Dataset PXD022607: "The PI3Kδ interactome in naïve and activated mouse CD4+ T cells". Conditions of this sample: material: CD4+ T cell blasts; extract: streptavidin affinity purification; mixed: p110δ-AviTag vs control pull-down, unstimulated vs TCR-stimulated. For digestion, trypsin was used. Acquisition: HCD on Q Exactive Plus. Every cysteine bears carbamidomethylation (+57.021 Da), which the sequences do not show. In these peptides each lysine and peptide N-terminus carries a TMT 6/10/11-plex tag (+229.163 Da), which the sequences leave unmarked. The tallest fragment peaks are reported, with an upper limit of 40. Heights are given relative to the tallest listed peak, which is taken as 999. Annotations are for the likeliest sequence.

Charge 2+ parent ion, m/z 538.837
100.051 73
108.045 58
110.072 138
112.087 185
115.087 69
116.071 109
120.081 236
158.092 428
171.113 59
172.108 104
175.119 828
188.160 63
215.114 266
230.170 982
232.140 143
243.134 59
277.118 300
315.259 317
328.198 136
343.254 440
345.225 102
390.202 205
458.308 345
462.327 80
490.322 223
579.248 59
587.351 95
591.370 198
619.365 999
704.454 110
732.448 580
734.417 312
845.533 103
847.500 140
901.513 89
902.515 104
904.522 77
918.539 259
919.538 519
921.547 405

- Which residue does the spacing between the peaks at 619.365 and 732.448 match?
  Observed 113.083, residue mass 113.084, matched to leucine or isoleucine (L/I).

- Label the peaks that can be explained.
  [(619.365, "b3"), (230.170, "cleaved tag"), (175.119, "y1"), (732.448, "b4"), (343.254, "b1"), (158.092, "y1-NH3"), (458.308, "y4"), (315.259, "a1"), (734.417, "y6"), (277.118, "internal FE"), (215.114, "y2-NH3"), (120.081, "Imm-F"), (490.322, "b2"), (390.202, "internal FEL"), (591.370, "a3"), (112.087, "Imm-R-NH3"), (232.140, "y2"), (328.198, "y3-NH3"), (704.454, "a4"), (845.533, "b5"), (345.225, "y3"), (587.351, "y5"), (462.327, "a2"), (243.134, "internal EL"), (171.113, "internal LG")]

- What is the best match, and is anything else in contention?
  1) LFELLGR: confident

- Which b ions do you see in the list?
  b1, b2, b3, b4 and b5.

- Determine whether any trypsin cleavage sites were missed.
  No site was missed.